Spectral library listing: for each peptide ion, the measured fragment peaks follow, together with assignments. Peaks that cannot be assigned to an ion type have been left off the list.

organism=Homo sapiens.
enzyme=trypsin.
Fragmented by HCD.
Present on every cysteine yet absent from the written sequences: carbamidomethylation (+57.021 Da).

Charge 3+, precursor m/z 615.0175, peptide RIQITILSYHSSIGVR
110.071 59 imm. H
136.076 45 imm. Y
175.119 20 y1
201.124 9 internal LS
215.139 11 internal IT
297.691 7 b5-H2O²⁺
306.693 12 b5²⁺
331.210 7 y3
354.228 5 b6-H2O²⁺
357.213 6 internal SIGV
369.203 6 y7-H2O²⁺
378.211 56 y7²⁺
419.779 5 b7²⁺
444.295 8 y4
450.738 6 y8-H2O²⁺
454.290 7 b8-H2O²⁺
459.742 12 y8²⁺
463.293 5 b8²⁺
503.258 14 y9²⁺
511.336 6 b4
531.324 28 y5
559.799 7 y10²⁺
594.376 8 b5-H2O
609.019 31 precursor-H2O³⁺
609.353 43 precursor-NH3³⁺
612.381 25 b5
613.353 15 b10²⁺
618.356 100 y6
656.873 9 b11²⁺
691.378 5 b12-H2O²⁺
725.467 41 b6
755.416 57 y7
810.560 5 a7
838.549 21 b7
907.573 12 b8-H2O
908.562 5 b8-NH3
918.479 17 y8
925.581 26 b8
1005.511 30 y9
1060.648 17 a9
1088.646 51 b9
1118.603 11 y10
Probability: 0.90

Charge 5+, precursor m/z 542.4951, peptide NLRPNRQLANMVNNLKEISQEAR
101.072 6 imm. Q
102.056 7 imm. E
104.053 23 imm. M
175.119 8 y1
200.140 6 a2
229.093 15 internal NN
243.129 3 y4-H2O²⁺
246.156 19 y2
342.178 6 internal NNL
375.199 18 y3
480.758 9 y8²⁺
486.233 6 y4-NH3
503.257 13 y4
532.314 9 b9²⁺
537.300 6 y9²⁺
589.332 100 b10²⁺
594.326 10 y10²⁺
642.831 15 y11-NH3²⁺
651.345 50 y11²⁺
654.852 81 b11²⁺
669.361 8 b17³⁺
700.889 5 y12²⁺
703.377 9 y6
704.383 13 b12²⁺
761.408 6 b13²⁺
818.429 6 b14²⁺
832.415 20 y7
874.974 8 b15²⁺
960.507 11 y8
Probability: 0.99

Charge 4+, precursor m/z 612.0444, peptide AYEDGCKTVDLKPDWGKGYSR
102.055 9 imm. E
136.076 83 imm. Y
159.092 4 imm. W
175.119 11 y1
207.113 100 a2
213.087 5 internal PD
235.108 30 b2
242.187 4 internal LK
265.119 5 internal YE-CO
293.114 5 internal YE
427.220 28 y7²⁺
482.235 12 y4
533.260 61 y9²⁺
597.313 18 y10²⁺
653.849 14 y11²⁺
656.331 16 y17³⁺
667.354 10 y6
694.675 21 y18³⁺
711.364 11 y12²⁺
737.690 43 y19³⁺
760.897 6 y13²⁺
792.042 5 y20³⁺
792.375 13 y20³⁺ isotope
796.872 4 b14²⁺
811.424 9 y14²⁺
811.922 9 y14²⁺ isotope
853.432 8 y7
875.466 9 y15²⁺
1065.511 25 y9
Probability: 0.99